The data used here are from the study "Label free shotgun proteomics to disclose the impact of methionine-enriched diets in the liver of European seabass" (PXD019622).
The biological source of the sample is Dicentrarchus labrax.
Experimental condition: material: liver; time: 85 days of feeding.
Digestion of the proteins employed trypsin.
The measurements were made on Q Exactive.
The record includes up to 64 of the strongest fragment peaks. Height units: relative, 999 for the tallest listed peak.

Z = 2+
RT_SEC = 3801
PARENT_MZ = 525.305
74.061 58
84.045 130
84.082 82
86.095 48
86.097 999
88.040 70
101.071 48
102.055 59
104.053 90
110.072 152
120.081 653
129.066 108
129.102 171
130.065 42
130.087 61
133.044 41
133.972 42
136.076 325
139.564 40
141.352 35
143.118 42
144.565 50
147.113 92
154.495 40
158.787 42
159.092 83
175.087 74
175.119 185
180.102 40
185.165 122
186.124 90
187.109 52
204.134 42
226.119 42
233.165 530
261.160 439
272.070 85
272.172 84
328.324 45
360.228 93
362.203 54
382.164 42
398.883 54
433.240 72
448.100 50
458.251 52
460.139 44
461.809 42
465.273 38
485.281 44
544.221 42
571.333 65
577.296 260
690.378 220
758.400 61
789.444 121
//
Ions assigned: 147.11 = y1 | 204.13 = y2 | 362.20 = y4 | 433.24 = y5 | 577.30 = y7 | 690.38 = y8 | 789.44 = y9 | 261.16 = b2 | 360.23 = b3 | 129.10 = y1-H2O | 130.09 = y1-NH3 | 186.12 = y2-H2O | 187.11 = y2-NH3 | 233.17 = a2 | 101.07 = int. AG-CO | 129.07 = int. AG | 74.06 = imm(T) | 84.08 = imm(K-NH3) | 86.10 = imm(L/I) | 120.08 = imm(F)
Matches:
  FLVIGSAGTGK	99%
PTMs: none | Molecular formula: C48H80N12O14 | Intensity explained: 63% | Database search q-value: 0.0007 | Measured neutral mass: 1048.595 Da | Order taken from the database: F1-L2, G5-S6, G8-T9